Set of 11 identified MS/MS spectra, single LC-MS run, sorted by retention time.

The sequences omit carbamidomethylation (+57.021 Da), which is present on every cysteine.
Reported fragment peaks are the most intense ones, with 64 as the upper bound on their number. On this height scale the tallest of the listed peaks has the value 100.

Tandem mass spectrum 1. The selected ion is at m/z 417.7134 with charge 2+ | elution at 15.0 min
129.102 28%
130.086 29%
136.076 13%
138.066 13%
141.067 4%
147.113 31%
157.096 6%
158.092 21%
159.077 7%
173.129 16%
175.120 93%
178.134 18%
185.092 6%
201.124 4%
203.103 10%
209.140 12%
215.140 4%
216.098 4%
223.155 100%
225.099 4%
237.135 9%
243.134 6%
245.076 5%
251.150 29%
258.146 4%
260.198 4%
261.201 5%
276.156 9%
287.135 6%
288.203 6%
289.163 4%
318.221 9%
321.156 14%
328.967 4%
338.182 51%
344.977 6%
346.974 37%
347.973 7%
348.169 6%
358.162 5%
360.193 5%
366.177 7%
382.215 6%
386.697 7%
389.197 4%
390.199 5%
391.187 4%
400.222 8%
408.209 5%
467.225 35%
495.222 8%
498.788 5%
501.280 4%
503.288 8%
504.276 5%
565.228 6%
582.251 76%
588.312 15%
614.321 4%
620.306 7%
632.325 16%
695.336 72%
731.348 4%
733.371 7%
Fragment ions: y1 147.113 | y2 276.156 | y3 390.199 | y5 632.325 | y6 733.371 | b2 203.103 | y1-H2O 129.102 | y1-NH3 130.086 | y2-H2O 258.146 | y5-H2O 614.321 | b2-H2O 185.092
Peptide candidates:
* TTELNEK (0.90)
Calculated mass: 833.4131 Da | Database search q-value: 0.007 | Order taken from the database: E3-L4

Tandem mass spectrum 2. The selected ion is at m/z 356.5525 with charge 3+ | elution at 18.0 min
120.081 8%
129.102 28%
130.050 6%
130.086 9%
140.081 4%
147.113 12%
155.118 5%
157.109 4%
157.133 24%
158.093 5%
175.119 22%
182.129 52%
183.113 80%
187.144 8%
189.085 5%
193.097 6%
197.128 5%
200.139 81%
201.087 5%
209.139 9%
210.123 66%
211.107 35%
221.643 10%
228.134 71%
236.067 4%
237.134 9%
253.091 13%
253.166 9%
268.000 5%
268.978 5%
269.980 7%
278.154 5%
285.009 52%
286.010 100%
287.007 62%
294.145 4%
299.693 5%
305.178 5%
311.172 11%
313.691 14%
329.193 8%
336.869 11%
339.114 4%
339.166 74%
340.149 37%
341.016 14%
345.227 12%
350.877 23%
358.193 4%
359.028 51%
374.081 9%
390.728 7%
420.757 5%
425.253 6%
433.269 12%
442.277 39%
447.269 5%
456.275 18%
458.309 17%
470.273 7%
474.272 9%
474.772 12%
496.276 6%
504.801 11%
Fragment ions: y1 175.119 | y3 345.227 | y4 442.277 | y4^2 221.643 | y5^2 299.693 | y7^2 420.757 | y8^2 456.275 | b4 470.273 | b5^2 313.691 | b7^2 390.728 | b8^2 447.269 | y1-H2O 157.109 | y1-NH3 158.093 | y4-NH3 425.253 | b5-NH3^2 305.178 | a3 329.193 | prec-NH3^3 350.877
Peptide candidates:
* RAEIRPGLR (0.99)
Calculated mass: 1066.6360 Da | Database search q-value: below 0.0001 | Order taken from the database: E3-I4

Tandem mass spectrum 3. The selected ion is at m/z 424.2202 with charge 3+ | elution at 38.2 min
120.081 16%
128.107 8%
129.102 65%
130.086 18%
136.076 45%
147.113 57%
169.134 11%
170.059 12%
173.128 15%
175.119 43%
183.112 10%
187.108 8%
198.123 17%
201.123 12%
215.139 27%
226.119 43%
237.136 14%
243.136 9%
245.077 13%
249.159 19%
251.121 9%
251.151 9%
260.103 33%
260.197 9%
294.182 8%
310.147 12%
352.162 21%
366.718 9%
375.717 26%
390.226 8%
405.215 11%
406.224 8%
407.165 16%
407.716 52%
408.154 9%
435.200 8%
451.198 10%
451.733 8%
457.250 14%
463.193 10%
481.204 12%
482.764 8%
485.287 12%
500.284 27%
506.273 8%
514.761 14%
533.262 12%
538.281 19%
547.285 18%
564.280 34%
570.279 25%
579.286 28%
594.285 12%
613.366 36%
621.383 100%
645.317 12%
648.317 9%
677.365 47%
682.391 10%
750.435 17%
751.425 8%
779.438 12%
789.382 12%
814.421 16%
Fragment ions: y1 175.119 | y3 451.198 | y4 564.280 | y5 677.365 | y6 814.421 | y6^2 407.716 | y7^2 457.250 | y8^2 514.761 | y9^2 579.286 | b2 243.136 | b5 594.285 | y4-CH4SO 500.284 | y5-CH4SO 613.366 | y6-CH4SO^2 375.717 | y8-CH4SO^2 482.764 | y9-CH4SO^2 547.285 | y9-H2O^2 570.279 | a2 215.139 | int DVH 352.162 | int EDVH 481.204
Peptide candidates:
* IEDVHLLM(ox)ER (0.99)
Calculated mass: 1269.6387 Da | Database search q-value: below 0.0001 | Order taken from the database: M8-E9

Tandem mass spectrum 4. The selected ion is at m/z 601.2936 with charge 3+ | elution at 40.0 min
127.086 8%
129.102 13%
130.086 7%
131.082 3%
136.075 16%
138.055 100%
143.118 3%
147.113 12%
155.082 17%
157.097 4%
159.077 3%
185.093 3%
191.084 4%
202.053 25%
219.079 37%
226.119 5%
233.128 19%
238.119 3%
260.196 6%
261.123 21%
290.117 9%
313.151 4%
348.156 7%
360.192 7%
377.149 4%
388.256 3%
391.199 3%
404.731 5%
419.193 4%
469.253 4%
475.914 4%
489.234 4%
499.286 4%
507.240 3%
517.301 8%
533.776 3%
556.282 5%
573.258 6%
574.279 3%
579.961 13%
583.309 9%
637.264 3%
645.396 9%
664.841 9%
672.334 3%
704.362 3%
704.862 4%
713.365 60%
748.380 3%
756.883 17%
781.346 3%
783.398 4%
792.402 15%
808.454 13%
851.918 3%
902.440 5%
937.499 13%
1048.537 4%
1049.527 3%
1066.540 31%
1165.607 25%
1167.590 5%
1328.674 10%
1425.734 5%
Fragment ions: y1 147.113 | y2 260.196 | y3 388.256 | y4 517.301 | y5 645.396 | y6 808.454 | y6^2 404.731 | y7 937.499 | y7^2 469.253 | y8 1066.540 | y8^2 533.776 | y9 1165.607 | y9^2 583.309 | y10 1328.674 | y10^2 664.841 | y11 1425.734 | y11^2 713.365 | y12^2 756.883 | y13^2 792.402 | b2 219.079 | b3 290.117 | b4 377.149 | b6 637.264 | y1-H2O 129.102 | y1-NH3 130.086 | y4-H2O 499.286 | y8-H2O 1048.537 | y8-NH3 1049.527 | y11-H2O^2 704.362 | y11-NH3^2 704.862 | y13-H2O^2 783.398 | b2-CH4SO 155.082 | b3-CH4SO 226.119 | b4-CH4SO 313.151 | b7-CH4SO 672.334 | a2 191.084 | prec-CH4SO^3 579.961 | int AS-CO 131.082 | int SP-CO 157.097 | int AS 159.077 | int SP 185.093 | int PY-CO 233.128 | int PY 261.123 | int SPY 348.156 | int PYV 360.192 | int ASPY 419.193 | int PYVE 489.234 | int PYVEEY 781.346 | Imm-Y 136.075
Peptide candidates:
* AM(ox)ASPYVEEYKEQLK (0.99)
Calculated mass: 1800.8604 Da | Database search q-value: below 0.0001 | Order taken from the database: A1-M2

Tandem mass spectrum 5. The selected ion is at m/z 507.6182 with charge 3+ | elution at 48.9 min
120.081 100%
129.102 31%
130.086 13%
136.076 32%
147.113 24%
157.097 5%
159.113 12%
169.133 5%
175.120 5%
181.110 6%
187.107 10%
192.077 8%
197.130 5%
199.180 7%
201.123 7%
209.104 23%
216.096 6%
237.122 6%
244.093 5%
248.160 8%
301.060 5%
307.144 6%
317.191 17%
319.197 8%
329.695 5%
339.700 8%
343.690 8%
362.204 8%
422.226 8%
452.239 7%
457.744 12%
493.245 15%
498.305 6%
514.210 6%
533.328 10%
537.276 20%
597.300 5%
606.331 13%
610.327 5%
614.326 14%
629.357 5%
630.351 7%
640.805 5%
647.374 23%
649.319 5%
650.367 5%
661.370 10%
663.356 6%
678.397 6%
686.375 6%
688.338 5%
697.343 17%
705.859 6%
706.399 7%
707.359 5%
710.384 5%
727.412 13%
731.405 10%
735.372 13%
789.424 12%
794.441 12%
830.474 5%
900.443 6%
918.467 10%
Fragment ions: y1 147.113 | y3 319.197 | y5 533.328 | y6 647.374 | y7 794.441 | b6 614.326 | b7 727.412 | y1-H2O 129.102 | y1-NH3 130.086 | y2-NH3 201.123 | y6-H2O 629.357 | y6-NH3 630.351 | b6-NH3 597.300 | b7-NH3 710.384 | Imm-F 120.081
Peptide candidates:
* GNTKVNIFNTLTAK (0.90)
Calculated mass: 1519.8358 Da | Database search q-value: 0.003 | Order taken from the database: G1-N6, T10-L11, T12-A13

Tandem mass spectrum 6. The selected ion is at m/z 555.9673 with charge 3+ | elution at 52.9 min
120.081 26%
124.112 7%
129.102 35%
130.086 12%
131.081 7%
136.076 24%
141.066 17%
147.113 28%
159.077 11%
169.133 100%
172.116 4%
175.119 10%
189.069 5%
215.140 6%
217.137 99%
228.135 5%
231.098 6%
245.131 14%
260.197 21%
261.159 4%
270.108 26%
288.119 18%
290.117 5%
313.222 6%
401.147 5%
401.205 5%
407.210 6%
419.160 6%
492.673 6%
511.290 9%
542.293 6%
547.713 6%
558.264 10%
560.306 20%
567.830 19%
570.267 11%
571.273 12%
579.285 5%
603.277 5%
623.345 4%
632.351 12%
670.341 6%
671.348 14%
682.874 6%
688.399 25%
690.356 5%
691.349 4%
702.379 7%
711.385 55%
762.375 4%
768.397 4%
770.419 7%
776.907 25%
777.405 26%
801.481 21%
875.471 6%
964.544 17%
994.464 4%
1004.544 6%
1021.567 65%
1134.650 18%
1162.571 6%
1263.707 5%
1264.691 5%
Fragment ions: y1 147.113 | y2 260.197 | y5 560.306 | y6 688.399 | y7 801.481 | y8 964.544 | y9 1021.567 | y9^2 511.290 | y10 1134.650 | y10^2 567.830 | y11^2 632.351 | y12^2 682.874 | y13^2 711.385 | y14^2 776.907 | b2 245.131 | y1-H2O 129.102 | y1-NH3 130.086 | y5-H2O 542.293 | y9-NH3 1004.544 | y11-H2O^2 623.345 | y13-H2O^2 702.379 | y14-NH3^2 768.397 | a2 217.137 | int GT-CO 131.081 | int GT-H2O 141.066 | int GT 159.077 | int MG 189.069 | int TE 231.098 | int GTE-H2O 270.108 | int GTE 288.119 | int MGT 290.117 | int GTEL 401.205 | int MGTE 419.160 | Imm-Y 136.076 | y14^2+i 777.405
Peptide candidates:
* IMGTELGYIKGNELK (0.99)
Calculated mass: 1664.8807 Da | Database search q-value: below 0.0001 | Order taken from the database: G11-E13
Probable second peptide in the scan: LGGIVLPNDGR [z=2] - y1 175.119 | b3 228.135 | y5 558.264 | y6 671.348 | y7 770.419

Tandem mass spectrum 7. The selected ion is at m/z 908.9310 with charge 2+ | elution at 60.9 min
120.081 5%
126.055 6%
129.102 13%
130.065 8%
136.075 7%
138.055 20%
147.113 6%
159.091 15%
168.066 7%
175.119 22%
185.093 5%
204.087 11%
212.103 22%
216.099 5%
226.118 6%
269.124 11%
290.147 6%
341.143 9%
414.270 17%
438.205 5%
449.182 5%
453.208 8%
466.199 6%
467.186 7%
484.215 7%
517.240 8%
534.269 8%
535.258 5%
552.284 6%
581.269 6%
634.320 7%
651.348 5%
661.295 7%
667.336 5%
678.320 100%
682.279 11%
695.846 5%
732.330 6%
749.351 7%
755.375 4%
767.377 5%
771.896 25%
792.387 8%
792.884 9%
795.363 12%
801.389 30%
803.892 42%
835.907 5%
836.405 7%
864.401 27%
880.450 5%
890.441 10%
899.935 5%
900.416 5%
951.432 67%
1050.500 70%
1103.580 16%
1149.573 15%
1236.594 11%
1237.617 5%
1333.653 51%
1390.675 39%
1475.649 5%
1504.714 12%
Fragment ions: y1 175.119 | y2 290.147 | y3 453.208 | y5 678.320 | y6 864.401 | y7 951.432 | y8 1050.500 | y9 1149.573 | y11 1333.653 | y11^2 667.336 | y12 1390.675 | y12^2 695.846 | y13 1504.714 | y14^2 801.389 | b3 216.099 | b6 484.215 | b7 581.269 | b9 767.377 | b13 1236.594 | y5-NH3 661.295 | y8-NH3^2 517.240 | y14-H2O^2 792.387 | y14-NH3^2 792.884 | y15-H2O^2 835.907 | b6-NH3 467.186 | b9-H2O 749.351 | prec-H2O^2 899.935 | prec-NH3^2 900.416 | int SP 185.093 | int PN 212.103 | int PQ 226.118 | int PNG 269.124 | Imm-Y 136.075 | Imm-W 159.091 | y15-H2O^2+i 836.405
Peptide candidates:
* AGSPNGPSVVSWPQYDR (0.99)
Calculated mass: 1815.8540 Da | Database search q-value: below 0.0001 | Order taken from the database: A1-S3

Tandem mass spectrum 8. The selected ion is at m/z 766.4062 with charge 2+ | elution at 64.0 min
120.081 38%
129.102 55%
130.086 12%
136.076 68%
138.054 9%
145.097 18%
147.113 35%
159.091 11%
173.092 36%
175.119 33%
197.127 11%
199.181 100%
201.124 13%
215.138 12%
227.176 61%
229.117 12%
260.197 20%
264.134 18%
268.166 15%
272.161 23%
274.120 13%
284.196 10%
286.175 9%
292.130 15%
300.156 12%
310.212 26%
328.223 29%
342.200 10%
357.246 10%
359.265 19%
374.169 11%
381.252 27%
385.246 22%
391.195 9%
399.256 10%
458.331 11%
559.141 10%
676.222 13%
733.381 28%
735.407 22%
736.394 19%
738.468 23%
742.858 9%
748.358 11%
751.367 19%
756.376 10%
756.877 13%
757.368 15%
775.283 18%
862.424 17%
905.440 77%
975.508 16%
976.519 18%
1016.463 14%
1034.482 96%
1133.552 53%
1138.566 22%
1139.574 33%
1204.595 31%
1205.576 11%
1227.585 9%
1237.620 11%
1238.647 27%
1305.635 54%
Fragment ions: y1 147.113 | y2 260.197 | y3 359.265 | y4 458.331 | y8 905.440 | y9 1034.482 | y10 1133.552 | y11 1204.595 | y12 1305.635 | b2 227.176 | b3 328.223 | b4 399.256 | y1-H2O 129.102 | y1-NH3 130.086 | y9-H2O 1016.463 | b3-H2O 310.212 | b4-H2O 381.252 | a2 199.181 | int TA-CO 145.097 | int TA 173.092 | int LT-H2O 197.127 | int VE-CO 201.124 | int LT 215.138 | int VE 229.117 | int LTA-H2O 268.166 | int TAV 272.161 | int LTA 286.175 | int AVE 300.156 | int LTAV 385.246
Peptide candidates:
* ILTAVEGDCDVVLK (0.99)
Calculated mass: 1530.7963 Da | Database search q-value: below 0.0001 | Order taken from the database: G7-D10

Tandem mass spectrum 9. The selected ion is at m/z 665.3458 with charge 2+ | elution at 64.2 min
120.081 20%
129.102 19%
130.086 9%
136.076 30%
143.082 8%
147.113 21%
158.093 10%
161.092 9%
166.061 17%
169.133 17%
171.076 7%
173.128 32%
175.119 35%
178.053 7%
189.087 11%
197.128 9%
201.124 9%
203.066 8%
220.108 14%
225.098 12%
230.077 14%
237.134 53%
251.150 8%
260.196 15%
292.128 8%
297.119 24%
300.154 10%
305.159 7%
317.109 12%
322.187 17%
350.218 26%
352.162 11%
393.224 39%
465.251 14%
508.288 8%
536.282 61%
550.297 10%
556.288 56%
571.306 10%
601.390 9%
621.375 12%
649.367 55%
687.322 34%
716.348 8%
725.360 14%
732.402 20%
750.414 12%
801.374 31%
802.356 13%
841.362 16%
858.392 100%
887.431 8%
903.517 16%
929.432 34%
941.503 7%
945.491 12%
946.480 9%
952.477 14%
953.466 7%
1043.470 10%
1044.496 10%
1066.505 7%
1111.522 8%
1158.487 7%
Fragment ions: y1 147.113 | y7 945.491 | y9^2 571.306 | b2 189.087 | y1-H2O 129.102 | y1-NH3 130.086 | b2-H2O 171.076 | a2 161.092 | Imm-F 120.081 | Imm-Y 136.076
Peptide candidates:
* STPVQNVYFFK (0.90)
Calculated mass: 1328.6765 Da | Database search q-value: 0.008 | Order taken from the database: S1-T2, P3-V4, Q5-F10
Probable second peptide in the scan: VHLDAITSDNAGNMYAFR [z=3] - y1 175.119 | b2 237.134 | y2 322.187 | b3 350.218 | y3 393.224 | b5 536.282 | y4 556.288 | b6 649.367 | b7 750.414 | y6 801.374 | y7 858.392 | y8 929.432 | b9 952.477 | y9 1043.470

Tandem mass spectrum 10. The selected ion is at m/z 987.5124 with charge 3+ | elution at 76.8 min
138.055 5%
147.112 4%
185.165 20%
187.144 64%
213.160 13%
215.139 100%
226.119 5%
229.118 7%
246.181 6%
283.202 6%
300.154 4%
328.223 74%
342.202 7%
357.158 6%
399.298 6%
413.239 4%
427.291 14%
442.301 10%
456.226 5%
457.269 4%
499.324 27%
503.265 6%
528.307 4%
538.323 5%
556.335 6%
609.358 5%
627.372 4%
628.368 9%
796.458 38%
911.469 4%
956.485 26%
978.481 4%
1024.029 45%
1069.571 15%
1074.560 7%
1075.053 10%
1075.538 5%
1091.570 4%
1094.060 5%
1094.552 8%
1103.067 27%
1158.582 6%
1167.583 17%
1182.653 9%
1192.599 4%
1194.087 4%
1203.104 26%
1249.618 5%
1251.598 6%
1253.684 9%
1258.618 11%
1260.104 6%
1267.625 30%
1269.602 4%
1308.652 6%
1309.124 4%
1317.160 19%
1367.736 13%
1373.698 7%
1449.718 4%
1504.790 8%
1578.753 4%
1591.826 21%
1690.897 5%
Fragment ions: y1 147.112 | y2 246.181 | y4 442.301 | y5 499.324 | y6 628.368 | y8 796.458 | y9 956.485 | y10 1069.571 | y11 1182.653 | y12 1253.684 | y13 1367.736 | y14 1504.790 | y15 1591.826 | y16 1690.897 | y17^2 911.469 | y19^2 1024.029 | y20^2 1074.560 | y21^2 1103.067 | y22^2 1167.583 | y23^2 1203.104 | y24^2 1267.625 | y25^2 1317.160 | y26^2 1373.698 | b2 215.139 | b3 328.223 | b4 427.291 | b5 556.335 | b6 627.372 | b24^2 1260.104 | b25^2 1308.652 | y21-H2O^2 1094.060 | y21-NH3^2 1094.552 | y23-H2O^2 1194.087 | y24-H2O^2 1258.618 | b5-H2O 538.323 | b6-H2O 609.358 | b22-NH3^2 1158.582 | b24-NH3^2 1251.598 | a2 187.144 | a4 399.298 | int LV-CO 185.165 | int LV 213.160 | int PQ 226.119 | int VE 229.118 | int VEA 300.154 | int LVE 342.202 | int PQM 357.158 | int LVEA 413.239 | int PQMV 456.226 | y20^2+i 1075.053
Peptide candidates:
* TLLVEAEGTPQMVSHNALLCPAEGPVVK (0.99)
Calculated mass: 2959.5147 Da | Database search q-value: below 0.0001 | Order taken from the database: T1-L2, P10-Q11, P21-A22

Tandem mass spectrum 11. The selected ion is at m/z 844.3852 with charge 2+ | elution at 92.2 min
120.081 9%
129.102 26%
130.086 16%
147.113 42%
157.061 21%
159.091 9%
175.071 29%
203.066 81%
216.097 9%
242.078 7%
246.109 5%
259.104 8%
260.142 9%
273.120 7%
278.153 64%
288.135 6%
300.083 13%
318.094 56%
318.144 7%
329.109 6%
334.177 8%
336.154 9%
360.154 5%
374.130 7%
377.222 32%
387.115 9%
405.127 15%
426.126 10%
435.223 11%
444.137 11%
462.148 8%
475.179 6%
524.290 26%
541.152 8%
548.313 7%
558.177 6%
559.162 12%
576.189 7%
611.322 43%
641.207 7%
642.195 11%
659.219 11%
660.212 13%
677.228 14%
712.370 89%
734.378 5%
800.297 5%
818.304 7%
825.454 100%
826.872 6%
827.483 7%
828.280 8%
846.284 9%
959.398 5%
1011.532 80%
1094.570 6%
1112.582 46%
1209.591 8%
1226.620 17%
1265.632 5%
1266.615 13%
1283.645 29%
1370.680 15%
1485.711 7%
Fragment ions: y1 147.113 | y2 278.153 | y3 377.222 | y4 524.290 | y5 611.322 | y6 712.370 | y7 825.454 | y8 1011.532 | y9 1112.582 | y10 1226.620 | y11 1283.645 | y12 1370.680 | y13 1485.711 | b2 203.066 | b3 318.094 | b4 405.127 | b5 462.148 | b6 576.189 | y1-H2O 129.102 | y1-NH3 130.086 | y2-H2O 260.142 | y9-H2O 1094.570 | y10-NH3 1209.591 | y11-H2O 1265.632 | y11-NH3 1266.615 | b3-H2O 300.083 | b4-H2O 387.115 | b5-H2O 444.137 | b6-H2O 558.177 | b6-NH3 559.162 | b7-NH3 660.212 | b8-NH3 846.284 | a2 175.071 | int NT 216.097 | int SGN 259.104 | int GNT 273.120 | int TW 288.135 | int TSF-H2O 318.144 | int SFV 334.177 | int TSF 336.154 | int SGNT 360.154 | int DSGN 374.130 | int TSFV 435.223 | Imm-F 120.081 | Imm-W 159.091
Peptide candidates:
* SDDSGNTWLTSFVMK (0.99)
Calculated mass: 1686.7559 Da | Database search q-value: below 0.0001 | Order taken from the database: S1-D2

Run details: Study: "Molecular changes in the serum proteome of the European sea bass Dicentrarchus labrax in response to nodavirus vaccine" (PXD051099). Sample source (organism): Dicentrarchus labrax. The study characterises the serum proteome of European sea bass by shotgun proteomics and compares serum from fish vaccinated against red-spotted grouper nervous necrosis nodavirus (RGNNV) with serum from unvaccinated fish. Recorded for this sample: material: blood serum. Cleavage enzyme: trypsin. Mass spectrometer: Orbitrap Exploris 480.